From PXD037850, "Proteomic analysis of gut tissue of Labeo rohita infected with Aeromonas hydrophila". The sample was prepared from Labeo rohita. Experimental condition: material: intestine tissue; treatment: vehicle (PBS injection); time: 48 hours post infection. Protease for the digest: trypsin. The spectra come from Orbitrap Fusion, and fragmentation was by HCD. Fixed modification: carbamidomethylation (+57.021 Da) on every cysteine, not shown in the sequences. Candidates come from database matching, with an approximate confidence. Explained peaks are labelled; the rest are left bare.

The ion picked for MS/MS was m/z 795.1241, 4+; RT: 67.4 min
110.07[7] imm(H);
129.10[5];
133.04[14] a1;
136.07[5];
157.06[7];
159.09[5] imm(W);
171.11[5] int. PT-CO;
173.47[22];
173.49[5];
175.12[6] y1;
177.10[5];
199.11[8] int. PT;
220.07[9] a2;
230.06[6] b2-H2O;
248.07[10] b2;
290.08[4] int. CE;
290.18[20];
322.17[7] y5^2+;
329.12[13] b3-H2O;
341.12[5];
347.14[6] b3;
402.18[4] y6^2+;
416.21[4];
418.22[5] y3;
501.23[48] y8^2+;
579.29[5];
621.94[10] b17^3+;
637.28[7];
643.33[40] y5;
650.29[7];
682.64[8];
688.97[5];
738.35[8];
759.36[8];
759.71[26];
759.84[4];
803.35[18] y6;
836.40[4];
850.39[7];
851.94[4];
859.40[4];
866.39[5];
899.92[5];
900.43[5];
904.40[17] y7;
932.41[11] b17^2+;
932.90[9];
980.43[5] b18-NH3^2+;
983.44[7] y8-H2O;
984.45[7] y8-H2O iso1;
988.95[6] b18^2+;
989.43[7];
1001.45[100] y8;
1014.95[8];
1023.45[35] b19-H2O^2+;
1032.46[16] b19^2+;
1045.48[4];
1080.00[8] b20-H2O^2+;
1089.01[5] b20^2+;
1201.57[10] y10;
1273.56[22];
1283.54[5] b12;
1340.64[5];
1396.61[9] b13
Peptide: CSVCEAPSHAIAIHSQDLSIPTCPQGWR - 90%
Modified residues: only the fixed ones
Molecular formula: C134H209N41O43S3
Theoretical neutral mass: 3176.4590 Da
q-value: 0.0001
Residues whose order the peaks leave open: C1-S2, C4-A12, H14-D17, P24-Q25, G26-W27